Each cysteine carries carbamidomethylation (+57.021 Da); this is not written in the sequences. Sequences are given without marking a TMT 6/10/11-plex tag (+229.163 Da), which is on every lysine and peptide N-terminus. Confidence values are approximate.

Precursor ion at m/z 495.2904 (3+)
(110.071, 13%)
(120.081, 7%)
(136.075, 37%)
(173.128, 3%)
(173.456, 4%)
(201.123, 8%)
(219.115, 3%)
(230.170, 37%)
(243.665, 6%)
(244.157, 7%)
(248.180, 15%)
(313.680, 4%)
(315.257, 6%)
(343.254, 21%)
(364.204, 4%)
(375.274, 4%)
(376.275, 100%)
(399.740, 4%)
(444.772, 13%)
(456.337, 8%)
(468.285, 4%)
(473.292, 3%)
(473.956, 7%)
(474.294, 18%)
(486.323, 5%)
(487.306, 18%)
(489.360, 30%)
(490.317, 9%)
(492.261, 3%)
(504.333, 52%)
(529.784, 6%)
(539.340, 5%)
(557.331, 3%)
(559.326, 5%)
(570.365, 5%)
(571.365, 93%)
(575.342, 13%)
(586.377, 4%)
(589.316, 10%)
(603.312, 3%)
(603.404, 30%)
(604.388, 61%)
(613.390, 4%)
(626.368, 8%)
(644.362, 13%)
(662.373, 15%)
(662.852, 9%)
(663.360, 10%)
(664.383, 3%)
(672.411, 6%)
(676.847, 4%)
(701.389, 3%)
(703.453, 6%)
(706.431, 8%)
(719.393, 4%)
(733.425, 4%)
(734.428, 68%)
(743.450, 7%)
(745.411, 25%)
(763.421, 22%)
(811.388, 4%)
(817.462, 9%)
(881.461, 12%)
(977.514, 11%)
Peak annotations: 376.275: y(1); 571.365: b(3); 734.428: b(4); 504.333: y(2); 230.170: cleaved tag; 136.075: imm Y; 603.404: y(3); 343.254: b(1); 487.306: y(2)-NH3; 881.461: b(5); 817.462: b(5)-CH4SO; 706.431: a(4); 456.337: b(2); 473.956: precursor-CH4SO^3+; 244.157: y(2)-NH3^2+; 315.257: a(1); 486.323: y(2)-H2O; 586.377: y(3)-NH3
First choice: LIDYM[+15.9949]VQK [0.99]
Modified residues: oxidation on M5 | Molecular formula: C62[13C]8H116N12[15N]2O18S | Error: -1.9 ppm | Explained intensity: 55% | Observed mass: 1482.849 Da | Stretches of unproven order: none

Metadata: Derived from Arabidopsis thaliana. Quantitative proteomics of Arabidopsis thaliana seedlings comparing the gr1 mutant with wild type. Samples were TMT 6-plex labelled, pooled and fractionated by high pH reverse-phase HPLC, so each run is one fraction of the mixed sample. Experimental condition: material: seedling. Cleavage enzyme: trypsin. Setup: Q Exactive, HCD.